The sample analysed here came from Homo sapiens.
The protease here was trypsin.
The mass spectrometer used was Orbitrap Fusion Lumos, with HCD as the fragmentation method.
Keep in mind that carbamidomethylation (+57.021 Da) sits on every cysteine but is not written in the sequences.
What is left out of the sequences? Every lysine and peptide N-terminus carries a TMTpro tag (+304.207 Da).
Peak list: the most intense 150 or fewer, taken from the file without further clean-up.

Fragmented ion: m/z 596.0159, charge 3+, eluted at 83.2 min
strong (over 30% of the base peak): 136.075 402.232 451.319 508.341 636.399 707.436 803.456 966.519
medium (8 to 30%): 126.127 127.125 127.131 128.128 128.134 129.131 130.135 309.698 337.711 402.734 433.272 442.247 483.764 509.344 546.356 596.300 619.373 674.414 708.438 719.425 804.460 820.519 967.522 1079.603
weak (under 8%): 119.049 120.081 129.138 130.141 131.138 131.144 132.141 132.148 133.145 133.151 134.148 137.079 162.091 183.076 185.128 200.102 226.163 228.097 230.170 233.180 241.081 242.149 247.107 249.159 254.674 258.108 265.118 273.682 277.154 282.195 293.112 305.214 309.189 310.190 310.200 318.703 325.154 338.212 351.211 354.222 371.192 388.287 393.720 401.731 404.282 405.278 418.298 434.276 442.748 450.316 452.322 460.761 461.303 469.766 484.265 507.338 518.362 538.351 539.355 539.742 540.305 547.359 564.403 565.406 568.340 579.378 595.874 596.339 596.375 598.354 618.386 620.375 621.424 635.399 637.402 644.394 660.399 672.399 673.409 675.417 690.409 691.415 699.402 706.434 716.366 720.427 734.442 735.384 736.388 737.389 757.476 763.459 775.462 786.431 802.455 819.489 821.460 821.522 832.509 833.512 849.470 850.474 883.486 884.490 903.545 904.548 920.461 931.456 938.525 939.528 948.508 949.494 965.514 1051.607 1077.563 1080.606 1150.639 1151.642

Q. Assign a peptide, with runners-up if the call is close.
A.
1. QLQEYLAQGK (very strong, 99%)

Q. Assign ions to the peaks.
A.
* 126.127 = reporter
* 127.125 = reporter
* 127.131 = reporter
* 128.128 = reporter
* 128.134 = reporter
* 129.131 = reporter
* 129.138 = reporter
* 130.135 = reporter
* 130.141 = reporter
* 131.138 = reporter
* 131.144 = reporter
* 132.141 = reporter
* 132.148 = reporter
* 133.145 = reporter
* 133.151 = reporter
* 134.148 = reporter
* 136.075 = imm(Y)
* 137.079 = imm(Y)+i
* 185.128 = internal LA
* 200.102 = internal AQ
* 226.163 = y1^2
* 242.149 = internal LQ
* 249.159 = internal YL-28
* 254.674 = y2^2
* 258.108 = internal QE
* 265.118 = internal EY-28
* 277.154 = internal YL
* 293.112 = internal EY
* 305.214 = cleaved tag
* 318.703 = y3^2
* 354.222 = y4^2
* 371.192 = internal LQE
* 405.278 = a1
* 433.272 = b1
* 434.276 = b1+i
* 451.319 = y1
* 452.322 = y1+i
* 508.341 = y2
* 509.344 = y2+i
* 518.362 = a2
* 546.356 = b2
* 547.359 = b2+i
* 618.386 = y3-18
* 619.373 = y3-17
* 620.375 = y3-17+i
* 636.399 = y3
* 637.402 = y3+i
* 674.414 = b3
* 675.417 = b3+i
* 690.409 = y4-17
* 691.415 = y4-17+i
* 707.436 = y4
* 708.438 = y4+i
* 775.462 = a4
* 786.431 = b4-17
* 803.456 = b4
* 804.460 = b4+i
* 820.519 = y5
* 821.522 = y5+i
* 938.525 = a5
* 939.528 = a5+i
* 948.508 = b5-18
* 949.494 = b5-17
* 966.519 = b5
* 967.522 = b5+i
* 1051.607 = a6
* 1079.603 = b6
* 1080.606 = b6+i
* 1150.639 = b7
* 1151.642 = b7+i

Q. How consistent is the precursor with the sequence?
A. The theoretical m/z is 596.0167, which gives an error of -1.3 ppm.